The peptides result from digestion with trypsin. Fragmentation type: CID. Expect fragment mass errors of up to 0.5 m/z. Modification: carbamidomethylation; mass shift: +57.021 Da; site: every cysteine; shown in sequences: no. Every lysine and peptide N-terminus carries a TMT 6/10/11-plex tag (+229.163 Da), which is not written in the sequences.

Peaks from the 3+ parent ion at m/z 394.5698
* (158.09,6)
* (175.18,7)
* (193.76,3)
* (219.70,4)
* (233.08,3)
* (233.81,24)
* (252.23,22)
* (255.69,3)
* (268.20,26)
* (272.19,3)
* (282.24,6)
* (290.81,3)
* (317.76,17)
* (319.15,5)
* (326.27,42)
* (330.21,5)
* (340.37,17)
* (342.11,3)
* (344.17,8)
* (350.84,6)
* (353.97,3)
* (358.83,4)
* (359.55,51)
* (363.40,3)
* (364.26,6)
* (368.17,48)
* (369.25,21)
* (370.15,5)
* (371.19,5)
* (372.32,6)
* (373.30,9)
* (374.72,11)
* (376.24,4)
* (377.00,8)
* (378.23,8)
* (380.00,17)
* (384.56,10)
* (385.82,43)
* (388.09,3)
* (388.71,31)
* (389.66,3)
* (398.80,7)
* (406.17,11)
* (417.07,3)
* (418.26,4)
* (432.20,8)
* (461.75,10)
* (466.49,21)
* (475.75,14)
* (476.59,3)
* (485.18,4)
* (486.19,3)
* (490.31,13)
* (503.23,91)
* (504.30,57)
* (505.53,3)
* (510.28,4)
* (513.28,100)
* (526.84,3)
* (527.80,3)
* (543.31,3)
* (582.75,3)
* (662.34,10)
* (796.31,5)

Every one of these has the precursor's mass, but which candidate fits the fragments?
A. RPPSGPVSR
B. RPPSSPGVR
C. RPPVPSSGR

C
b and y ions matched: 7 for A, 7 for B and 15 for C.

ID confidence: confident
Marked peaks:
175.18: y1
319.15: y3
406.17: y4
503.23: y5
252.23: y5 2+
796.31: y8
398.80: y8 2+
340.37: b4 2+
475.75: b7 2+
380.00: b5-H2O 2+